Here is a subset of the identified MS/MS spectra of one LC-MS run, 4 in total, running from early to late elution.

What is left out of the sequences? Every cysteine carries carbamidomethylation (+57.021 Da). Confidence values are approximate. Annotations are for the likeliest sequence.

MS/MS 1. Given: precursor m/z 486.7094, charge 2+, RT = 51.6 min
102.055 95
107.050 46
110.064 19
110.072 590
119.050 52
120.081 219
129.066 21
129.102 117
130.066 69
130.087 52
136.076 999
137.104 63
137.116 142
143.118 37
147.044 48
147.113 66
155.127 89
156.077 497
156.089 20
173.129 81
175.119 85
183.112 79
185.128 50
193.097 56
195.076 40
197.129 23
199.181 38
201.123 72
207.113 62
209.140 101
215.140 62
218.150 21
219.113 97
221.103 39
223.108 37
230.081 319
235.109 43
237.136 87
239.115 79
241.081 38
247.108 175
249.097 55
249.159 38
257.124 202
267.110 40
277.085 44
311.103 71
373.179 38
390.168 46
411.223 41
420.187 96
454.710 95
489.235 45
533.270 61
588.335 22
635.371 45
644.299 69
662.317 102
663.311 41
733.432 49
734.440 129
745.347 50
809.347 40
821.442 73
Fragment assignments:
156.077  y1 +H
257.124  y2 +T
420.187  y3 +Y
533.270  y4 +L
662.317  y5 +E
809.347  y6 +M[+15.9949]
311.103  b2 +YM[+15.9949]
239.115  y2-18
644.299  y5-18
745.347  y6-64
247.108  b2-64
489.235  b4-64
454.710  p-64(2+)
277.085  internal M[+15.9949]E
390.168  internal M[+15.9949]EL
102.055  imm E
110.072  imm H
136.076  imm Y
Ranking:
#1 YM[+15.9949]ELYTH (0.99)

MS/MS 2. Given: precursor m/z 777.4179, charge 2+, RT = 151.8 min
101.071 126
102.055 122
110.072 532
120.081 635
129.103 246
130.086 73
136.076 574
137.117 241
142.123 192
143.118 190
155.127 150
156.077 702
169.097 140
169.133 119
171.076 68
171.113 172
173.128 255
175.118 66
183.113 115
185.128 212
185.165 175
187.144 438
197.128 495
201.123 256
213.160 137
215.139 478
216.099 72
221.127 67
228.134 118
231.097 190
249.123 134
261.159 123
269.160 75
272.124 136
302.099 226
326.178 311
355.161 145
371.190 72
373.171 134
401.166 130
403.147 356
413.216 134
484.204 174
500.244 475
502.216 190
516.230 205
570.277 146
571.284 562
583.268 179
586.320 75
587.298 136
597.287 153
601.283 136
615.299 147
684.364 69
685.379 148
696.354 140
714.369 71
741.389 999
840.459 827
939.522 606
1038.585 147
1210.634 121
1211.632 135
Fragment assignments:
156.077  y1 +H
269.160  y2 +L
326.178  y3 +G
413.216  y4 +S
500.244  y5 +S
571.284  y6 +A
684.364  y7 +I
741.389  y8 +G
840.459  y9 +V
939.522  y10 +V
1038.585  y11 +V
1210.634  y13 +GD
215.139  b2 +IT
516.230  b5 +EGD
615.299  b6 +V
714.369  b7 +V
197.128  b2-18
597.287  b6-18
696.354  b7-18
187.144  a2
143.118  internal GI-28
171.113  internal GI
185.128  internal IA
231.097  internal TE
272.124  internal GDV
302.099  internal EGD
371.190  internal GDVV
401.166  internal EGDV
403.147  internal TEGD
102.055  imm E
110.072  imm H
1211.632  y13+i
Ranking:
#1 ITEGDVVVGIASSGLH (0.99)

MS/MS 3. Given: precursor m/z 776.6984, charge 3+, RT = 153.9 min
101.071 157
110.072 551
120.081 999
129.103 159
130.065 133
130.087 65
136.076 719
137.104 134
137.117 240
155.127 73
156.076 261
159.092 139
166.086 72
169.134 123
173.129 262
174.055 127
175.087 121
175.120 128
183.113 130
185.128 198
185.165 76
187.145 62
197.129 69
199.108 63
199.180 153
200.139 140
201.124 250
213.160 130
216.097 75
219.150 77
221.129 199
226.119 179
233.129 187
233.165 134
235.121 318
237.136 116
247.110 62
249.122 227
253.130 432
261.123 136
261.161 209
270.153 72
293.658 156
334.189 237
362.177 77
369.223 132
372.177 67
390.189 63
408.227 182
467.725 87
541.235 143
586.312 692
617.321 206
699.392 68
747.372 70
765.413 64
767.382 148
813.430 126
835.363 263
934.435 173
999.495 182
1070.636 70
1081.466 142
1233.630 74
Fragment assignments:
156.076  y1 +H
253.130  y2 +P
390.189  y3 +H
586.312  y5 +PV
293.658  y5(2+)
699.392  y6 +I
813.430  y7 +N
999.495  y9 +GE
747.372  y13(2+)
261.123  b2 +YP
835.363  b7
934.435  b8 +V
1081.466  b9 +M[+15.9949]
235.121  y2-18
372.177  y3-18
233.129  a2
169.134  internal PV-28
197.129  internal PV
221.129  internal FT-28
226.119  internal PQ
237.136  internal VH
247.110  internal VM[+15.9949]
249.122  internal FT
334.189  internal PVH
101.071  imm Q
110.072  imm H
120.081  imm F
136.076  imm Y
Ranking:
#1 YPFDSPQVM[+15.9949]FTGENIPVHPH (0.99)

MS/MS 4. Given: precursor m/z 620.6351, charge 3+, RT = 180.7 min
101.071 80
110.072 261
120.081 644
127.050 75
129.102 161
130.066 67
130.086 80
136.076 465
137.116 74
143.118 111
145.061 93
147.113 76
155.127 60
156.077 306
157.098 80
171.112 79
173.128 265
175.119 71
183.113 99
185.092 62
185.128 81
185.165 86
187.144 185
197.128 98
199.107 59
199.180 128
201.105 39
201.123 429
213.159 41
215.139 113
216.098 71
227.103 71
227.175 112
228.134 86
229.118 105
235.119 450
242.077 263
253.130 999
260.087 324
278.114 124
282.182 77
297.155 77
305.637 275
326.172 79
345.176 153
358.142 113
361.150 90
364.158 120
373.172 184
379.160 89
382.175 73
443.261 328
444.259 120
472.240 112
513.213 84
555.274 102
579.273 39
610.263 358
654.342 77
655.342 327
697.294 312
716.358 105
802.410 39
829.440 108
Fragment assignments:
156.077  y1 +H
253.130  y2 +P
382.175  y3 +E
513.213  y4 +M
610.263  y5 +P
305.637  y5(2+)
697.294  y6 +S
145.061  b2 +GS
260.087  b3 +D
373.172  b4 +L
472.240  b5 +V
235.119  y2-18
364.158  y3-18
127.050  b2-18
242.077  b3-18
555.274  b6-18
654.342  b7-18
345.176  a4
157.098  internal SP-28
173.128  internal VT-28
183.113  internal VT-18
185.092  internal SP
185.165  internal LV-28
187.144  internal TL-28
197.128  internal TL-18
199.107  internal EP-28
201.123  internal VT
213.159  internal LV
215.139  internal TL
216.098  internal NT
227.103  internal EP
229.118  internal DL
278.114  internal YN
358.142  internal PME
361.150  internal YNT-18
379.160  internal YNT
110.072  imm H
136.076  imm Y
Ranking:
#1 GSDLVTVYNTLSPMEPH (0.99)

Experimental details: Species of origin: Homo sapiens. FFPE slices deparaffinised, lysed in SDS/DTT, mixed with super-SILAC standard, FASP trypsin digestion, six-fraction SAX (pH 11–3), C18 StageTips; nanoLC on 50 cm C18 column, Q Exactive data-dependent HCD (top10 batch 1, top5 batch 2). Recorded for this sample: material: formalin-fixed paraffin-embedded tumor tissue; clinical group: diffuse large B-cell lymphoma; mixed: patient tumor and super-SILAC cell line standard; extract: tryptic peptides, strong anion exchange fractionation. Fragmentation type: HCD.